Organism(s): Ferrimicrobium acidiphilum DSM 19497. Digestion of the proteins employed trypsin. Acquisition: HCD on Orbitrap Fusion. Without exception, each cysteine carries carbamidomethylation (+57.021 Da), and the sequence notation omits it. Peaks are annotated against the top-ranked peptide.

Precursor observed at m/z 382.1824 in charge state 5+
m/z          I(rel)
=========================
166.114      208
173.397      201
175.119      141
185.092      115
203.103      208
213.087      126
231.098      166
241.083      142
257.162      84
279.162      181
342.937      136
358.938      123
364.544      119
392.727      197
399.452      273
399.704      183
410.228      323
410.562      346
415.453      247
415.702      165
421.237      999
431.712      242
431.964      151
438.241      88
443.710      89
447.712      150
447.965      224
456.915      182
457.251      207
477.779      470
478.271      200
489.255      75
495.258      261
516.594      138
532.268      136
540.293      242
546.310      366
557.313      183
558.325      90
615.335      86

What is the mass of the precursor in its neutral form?
M = (m/z − 1.00728) × 5 = 1905.876 Da.

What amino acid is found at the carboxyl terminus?
Residue: arginine (R).

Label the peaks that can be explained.
175.119 = y1+ +R, 166.114 = y2++ +R, 557.313 = y4+ +PE, 279.162 = y4++, 392.727 = y7++ +GAV, 421.237 = y8++ +G, 477.779 = y9++ +L, 546.310 = y10++ +H, 364.544 = y10+++, 410.228 = y11+++ +H, 516.594 = y14+++ +DGM[Oxidation], 231.098 = b2+ +TE, 540.293 = y4-NH3+, 213.087 = b2-H2O+, 203.103 = a2+, 410.562 = y11+++ M+1

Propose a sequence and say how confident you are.
TEEDGM[Oxidation]HHLGGAVPERR
Confidence: 0.99